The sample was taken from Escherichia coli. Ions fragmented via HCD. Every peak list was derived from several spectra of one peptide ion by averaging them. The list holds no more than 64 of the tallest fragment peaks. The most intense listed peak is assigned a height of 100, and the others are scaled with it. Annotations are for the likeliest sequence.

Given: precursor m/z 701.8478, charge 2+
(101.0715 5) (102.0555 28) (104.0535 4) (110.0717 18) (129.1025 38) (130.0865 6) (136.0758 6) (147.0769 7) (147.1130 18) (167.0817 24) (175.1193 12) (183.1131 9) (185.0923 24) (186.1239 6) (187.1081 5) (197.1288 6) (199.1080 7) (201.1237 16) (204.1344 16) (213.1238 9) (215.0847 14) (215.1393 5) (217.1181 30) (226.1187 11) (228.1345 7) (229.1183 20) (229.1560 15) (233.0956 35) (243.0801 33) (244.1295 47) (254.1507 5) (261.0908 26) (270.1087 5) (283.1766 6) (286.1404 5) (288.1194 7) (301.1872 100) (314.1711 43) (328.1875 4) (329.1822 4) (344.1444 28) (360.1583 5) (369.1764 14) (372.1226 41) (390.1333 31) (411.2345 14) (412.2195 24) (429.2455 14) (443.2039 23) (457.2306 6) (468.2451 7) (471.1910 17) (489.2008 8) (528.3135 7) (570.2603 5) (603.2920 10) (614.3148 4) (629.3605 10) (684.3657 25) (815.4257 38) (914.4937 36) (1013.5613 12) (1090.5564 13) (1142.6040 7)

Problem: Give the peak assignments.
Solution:
| m/z | ion |
|---|---|
| 101.07 | imm Q |
| 102.06 | a1 |
| 104.05 | imm M |
| 129.10 | y1-H2O |
| 130.09 | y1-NH3 |
| 147.11 | y1 |
| 183.11 | int TV-H2O |
| 186.12 | y2-H2O |
| 187.11 | y2-NH3 |
| 201.12 | int TV |
| 204.13 | y2 |
| 226.12 | int QP |
| 228.13 | int VQ |
| 229.12 | int EV |
| 233.10 | a2 |
| 243.08 | b2-H2O |
| 261.09 | b2 |
| 270.11 | int DAT-H2O |
| 283.18 | y3-H2O |
| 286.14 | int VDA |
| 288.12 | int DAT |
| 301.19 | y3 |
| 314.17 | int VVD |
| 328.19 | int EVV |
| 329.18 | int TVQ |
| 360.16 | int MEV |
| 372.12 | b3-H2O |
| 390.13 | b3 |
| 411.23 | y4-H2O |
| 412.22 | y4-NH3 |
| 429.25 | y4 |
| 471.19 | b4-H2O |
| 489.20 | b4 |
| 528.31 | y5 |
| 570.26 | b5-H2O |
| 629.36 | y6 |
| 815.43 | y8 |
| 914.49 | y9 |
| 1013.56 | y10 |
| 1142.60 | y11 |

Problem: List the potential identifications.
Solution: EMEVVDATVQPGK (0.99)

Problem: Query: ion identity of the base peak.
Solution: You are looking at y3 at m/z 301.1872, which corresponds to the last 3 residues (PGK), charge 1+.